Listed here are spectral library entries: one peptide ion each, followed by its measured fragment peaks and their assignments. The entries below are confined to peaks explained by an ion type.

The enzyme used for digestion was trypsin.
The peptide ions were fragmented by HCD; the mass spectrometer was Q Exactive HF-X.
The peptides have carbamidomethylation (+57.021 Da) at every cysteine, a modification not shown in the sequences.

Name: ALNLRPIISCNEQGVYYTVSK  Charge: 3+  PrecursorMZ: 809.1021
101.073	23	immonium Q
129.104	23	y_1-H2O
136.078	100	immonium Y
147.115	29	y_1
157.136	26	a_2
185.131	15	b_2
234.148	30	y_2
285.159	32	internal QGV
333.217	13	y_3
434.267	22	y_4
568.363	27	b_5
597.331	21	y_5
691.379	14	b_12^2
760.399	42	y_6
778.508	24	b_7
891.592	47	b_8
916.495	64	y_8
978.622	19	b_9
1027.520	12	y_9-NH3
1044.548	21	y_9
1121.089	12	y_19^2
1138.660	12	b_10
ID confidence: 0.99

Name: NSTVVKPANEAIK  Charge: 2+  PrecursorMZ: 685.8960
129.104	33	y_1-H2O
130.088	14	y_1-NH3
147.115	43	y_1
171.151	32	internal VV-CO
173.131	4	internal TV-CO
174.090	9	a_2
199.147	11	internal VV
201.126	6	internal TV
202.085	34	b_2
228.174	11	internal VK
260.200	16	y_2
275.139	8	a_3
285.123	45	b_3-H2O
300.198	4	internal TVV
303.134	20	b_3
331.239	8	y_3
384.193	56	b_4-H2O
402.204	28	b_4
435.763	5	y_8^2
483.223	6	internal PANEA
484.247	5	b_5-NH3
501.274	12	b_5
520.781	7	b_10^2
534.833	9	y_10^2
574.333	5	y_5
576.351	9	y_11-H2O^2
585.357	25	y_11^2
596.315	8	internal PANEAI
628.877	8	y_12^2
676.897	15	p-H2O^2
677.384	21	p-NH3^2
724.408	8	y_7-H2O
742.419	100	y_7
870.517	49	y_8
969.586	50	y_9
1068.659	18	y_10
1111.590	13	b_11
1169.709	6	y_11
1224.679	5	b_12
ID confidence: 0.99